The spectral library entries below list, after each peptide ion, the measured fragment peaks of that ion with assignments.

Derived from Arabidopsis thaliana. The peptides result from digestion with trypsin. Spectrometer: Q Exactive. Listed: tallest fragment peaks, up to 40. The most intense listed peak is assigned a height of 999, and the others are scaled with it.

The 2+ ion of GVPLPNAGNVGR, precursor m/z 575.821
392.707 574 y8++
497.779 76 y10++
502.274 67 y5
570.340 51
573.310 94 y6
583.373 40
619.308 57
624.807 157
627.359 171
649.355 181
660.340 42
681.355 112
687.352 101 y7
704.868 66
728.404 68
737.884 29
748.347 26
767.382 21 y8-NH3
784.405 999 y8
807.455 80
825.457 210
863.376 33
897.494 72 y9
950.406 50
994.546 173 y10
Certainty: almost certain